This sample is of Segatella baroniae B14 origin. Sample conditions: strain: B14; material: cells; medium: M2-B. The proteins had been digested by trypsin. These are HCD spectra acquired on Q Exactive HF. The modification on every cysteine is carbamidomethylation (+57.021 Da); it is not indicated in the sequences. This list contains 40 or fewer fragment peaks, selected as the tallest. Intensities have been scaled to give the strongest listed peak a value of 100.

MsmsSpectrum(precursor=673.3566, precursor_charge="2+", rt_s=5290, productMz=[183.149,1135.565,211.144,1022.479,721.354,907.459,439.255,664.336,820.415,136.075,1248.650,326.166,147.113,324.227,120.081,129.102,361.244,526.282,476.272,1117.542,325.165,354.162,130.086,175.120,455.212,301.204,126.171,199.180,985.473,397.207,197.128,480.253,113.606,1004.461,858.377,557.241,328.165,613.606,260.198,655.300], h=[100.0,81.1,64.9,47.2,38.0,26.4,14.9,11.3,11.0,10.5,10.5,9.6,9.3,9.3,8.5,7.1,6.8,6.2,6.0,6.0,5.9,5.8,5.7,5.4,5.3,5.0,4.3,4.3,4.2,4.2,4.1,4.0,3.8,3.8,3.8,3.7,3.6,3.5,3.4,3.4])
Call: PIIDSVGGMDTIK (0.99)
Mods: none | Molecular formula: C58H100N14O20S | Calculated monoisotopic mass: 1344.6959 Da | Mass error: +2.0 ppm | Explained intensity: 83% | Cleavages seen: 11 of 12 | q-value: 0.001 | Protein's organism: Segatella baroniae | Peptide ends: one end was not made by the enzyme | Residues whose order the peaks leave open: G8-M9
Fragment ions: 147.113 y1, 260.198 y2, 361.244 y3, 476.272 y4, 664.336 y6, 721.354 y7, 820.415 y8, 907.459 y9, 1022.479 y10, 1135.565 y11, 1248.650 y12, 211.144 b2, 324.227 b3, 439.255 b4, 526.282 b5, 985.473 b10, 129.102 y1-H2O, 130.086 y1-NH3, 1004.461 y10-H2O, 1117.542 y11-H2O, 183.149 a2